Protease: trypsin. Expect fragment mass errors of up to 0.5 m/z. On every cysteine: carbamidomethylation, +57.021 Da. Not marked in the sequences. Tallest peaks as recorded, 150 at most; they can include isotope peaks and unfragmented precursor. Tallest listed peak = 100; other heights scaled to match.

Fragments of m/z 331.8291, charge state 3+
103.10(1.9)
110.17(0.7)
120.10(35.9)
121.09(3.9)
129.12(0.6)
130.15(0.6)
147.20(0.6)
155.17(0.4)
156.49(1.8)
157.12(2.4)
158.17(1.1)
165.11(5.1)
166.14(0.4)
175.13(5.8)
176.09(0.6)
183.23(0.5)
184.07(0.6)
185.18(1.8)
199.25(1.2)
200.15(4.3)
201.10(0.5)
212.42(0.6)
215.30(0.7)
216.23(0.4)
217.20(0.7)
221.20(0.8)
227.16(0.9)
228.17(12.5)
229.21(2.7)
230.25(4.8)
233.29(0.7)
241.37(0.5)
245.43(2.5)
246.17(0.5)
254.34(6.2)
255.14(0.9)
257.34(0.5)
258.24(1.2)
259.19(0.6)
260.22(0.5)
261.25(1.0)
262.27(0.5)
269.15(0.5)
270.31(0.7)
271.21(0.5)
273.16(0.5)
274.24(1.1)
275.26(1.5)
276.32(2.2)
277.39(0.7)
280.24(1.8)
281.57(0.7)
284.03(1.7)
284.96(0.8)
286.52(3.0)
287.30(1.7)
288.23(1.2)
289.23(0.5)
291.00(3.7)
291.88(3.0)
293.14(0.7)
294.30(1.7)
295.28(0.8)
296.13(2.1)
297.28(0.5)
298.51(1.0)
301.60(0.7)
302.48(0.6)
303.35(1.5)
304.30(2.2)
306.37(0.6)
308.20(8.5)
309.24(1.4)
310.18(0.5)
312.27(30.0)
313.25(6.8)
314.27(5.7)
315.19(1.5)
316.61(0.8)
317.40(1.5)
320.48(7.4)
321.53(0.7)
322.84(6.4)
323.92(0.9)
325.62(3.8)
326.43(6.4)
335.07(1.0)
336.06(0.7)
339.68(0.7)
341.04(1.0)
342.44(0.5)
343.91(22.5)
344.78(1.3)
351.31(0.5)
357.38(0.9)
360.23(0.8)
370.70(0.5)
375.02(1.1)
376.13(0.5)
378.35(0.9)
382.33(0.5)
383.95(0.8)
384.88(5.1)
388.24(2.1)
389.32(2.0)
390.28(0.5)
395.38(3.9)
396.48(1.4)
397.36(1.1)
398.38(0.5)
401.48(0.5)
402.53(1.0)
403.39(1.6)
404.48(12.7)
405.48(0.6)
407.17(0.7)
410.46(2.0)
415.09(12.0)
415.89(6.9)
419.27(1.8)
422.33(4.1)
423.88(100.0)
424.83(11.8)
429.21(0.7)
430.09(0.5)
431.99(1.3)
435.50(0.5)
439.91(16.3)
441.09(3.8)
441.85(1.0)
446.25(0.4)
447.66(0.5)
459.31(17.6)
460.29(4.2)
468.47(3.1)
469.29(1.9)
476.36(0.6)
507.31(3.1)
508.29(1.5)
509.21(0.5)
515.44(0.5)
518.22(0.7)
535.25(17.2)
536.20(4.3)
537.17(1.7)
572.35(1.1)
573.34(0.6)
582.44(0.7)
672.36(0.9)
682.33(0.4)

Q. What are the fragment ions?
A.
175.13,y1 +R
312.27,y2 +H
459.31,y3 +F
343.91,y5^2 +NI
423.88,y6^2 +C
308.20,b2 +FC
422.33,b3 +N
535.25,b4 +I
120.10,imm(F)
460.29,y3+i
536.20,b4+i

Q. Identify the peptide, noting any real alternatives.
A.
  FCNIFHR (99%)